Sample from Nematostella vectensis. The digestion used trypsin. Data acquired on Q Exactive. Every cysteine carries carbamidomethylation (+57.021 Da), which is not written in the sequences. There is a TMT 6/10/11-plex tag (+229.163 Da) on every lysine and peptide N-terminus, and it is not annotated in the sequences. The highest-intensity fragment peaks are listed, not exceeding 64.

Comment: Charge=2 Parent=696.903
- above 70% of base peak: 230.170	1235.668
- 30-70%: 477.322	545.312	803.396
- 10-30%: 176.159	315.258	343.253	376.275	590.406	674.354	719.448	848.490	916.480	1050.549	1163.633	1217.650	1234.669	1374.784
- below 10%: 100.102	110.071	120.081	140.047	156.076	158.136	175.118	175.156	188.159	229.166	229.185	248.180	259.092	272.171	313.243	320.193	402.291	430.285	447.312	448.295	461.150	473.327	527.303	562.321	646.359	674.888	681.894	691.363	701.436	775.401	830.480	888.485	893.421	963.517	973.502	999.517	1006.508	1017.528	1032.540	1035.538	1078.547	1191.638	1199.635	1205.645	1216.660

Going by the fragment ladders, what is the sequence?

A precursor at m/z 696.903 with charge 2+ means a neutral mass of 1391.791 Da.

From the C-terminus, the y series, with water plus one proton (19.018) as its origin:
y1 376.275: +357.257 = K(+229.16)
y2 477.322: +101.047 = T
y3 590.406: +113.084 = L/I
y4 719.448: +129.042 = E
y5 848.490: +129.042 = E
y6 963.517: +115.027 = D
y7 1050.549: +87.032 = S
What remains between the final y ion and the whole peptide (MH+)? 342.25 = L/I with the terminal +229.16

Beginning at a proton (1.007), read the b ions from the N-terminus:
b1 343.253: +342.246 = L/I with the terminal +229.16
b2 430.285: +87.032 = S
b3 545.312: +115.027 = D
b4 674.354: +129.042 = E
b5 803.396: +129.042 = E
b6 916.480: +113.084 = L/I
b7 1017.528: +101.048 = T
Step from the last b ion to MH+ less water: 357.26 = K(+229.16)

Record: peptide LSDEEITK, matched; mass 1391.791 Da, calculated. These steps cannot tell L from I.

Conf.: firm, 99%
Annotation: [(230.170, "cleaved tag"), (545.312, "b(3)"), (803.396, "b(5)"), (477.322, "y(2)"), (343.253, "b(1)"), (1050.549, "y(7)"), (376.275, "y(1)"), (848.490, "y(5)"), (315.258, "a(1)"), (590.406, "y(3)"), (916.480, "b(6)"), (674.354, "b(4)"), (719.448, "y(4)"), (430.285, "b(2)"), (1017.528, "b(7)"), (963.517, "y(6)"), (775.401, "a(5)"), (888.485, "a(6)"), (830.480, "y(5)-H2O"), (646.359, "a(4)"), (999.517, "b(7)-H2O"), (461.150, "internal-SDEE"), (402.291, "a(2)"), (1032.540, "y(7)-H2O"), (701.436, "y(4)-H2O"), (527.303, "b(3)-H2O"), (259.092, "internal-EE")]